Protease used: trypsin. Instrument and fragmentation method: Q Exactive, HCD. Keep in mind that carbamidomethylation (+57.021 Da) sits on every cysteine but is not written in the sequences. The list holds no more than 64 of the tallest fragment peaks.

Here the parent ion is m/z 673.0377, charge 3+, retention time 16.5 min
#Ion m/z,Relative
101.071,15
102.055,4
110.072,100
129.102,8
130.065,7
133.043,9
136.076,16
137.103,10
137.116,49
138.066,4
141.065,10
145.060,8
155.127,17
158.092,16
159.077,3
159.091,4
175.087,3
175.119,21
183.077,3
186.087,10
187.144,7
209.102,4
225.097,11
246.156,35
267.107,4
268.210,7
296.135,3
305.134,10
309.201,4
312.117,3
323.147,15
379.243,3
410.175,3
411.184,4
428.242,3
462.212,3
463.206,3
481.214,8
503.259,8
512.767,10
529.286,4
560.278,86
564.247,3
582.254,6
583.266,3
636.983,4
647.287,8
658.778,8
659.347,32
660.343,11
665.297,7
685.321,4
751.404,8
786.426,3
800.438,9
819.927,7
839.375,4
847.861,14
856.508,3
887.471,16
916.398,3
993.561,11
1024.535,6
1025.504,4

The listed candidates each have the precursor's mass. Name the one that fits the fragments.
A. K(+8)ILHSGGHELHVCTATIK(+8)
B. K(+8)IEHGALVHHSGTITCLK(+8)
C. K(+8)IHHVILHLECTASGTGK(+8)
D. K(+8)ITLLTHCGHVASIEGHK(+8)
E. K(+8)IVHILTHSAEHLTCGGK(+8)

Candidate B. How many b and y ions match? 3 for A, 13 for B, 1 for C, 1 for D and 1 for E.

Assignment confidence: confident
Assignments:
  102.06 immonium E
  110.07 immonium H
  133.04 immonium C(cam)
  137.12 y1-H2O
  155.13 y1
  268.21 y2
  379.24 b3
  428.24 y3
  512.77 y9++
  529.29 y4
  751.40 y14++
  786.43 b15-H2O++
  800.44 y7
  819.93 y15++
  856.51 b8
  887.47 y8
  993.56 b9
  1024.54 y9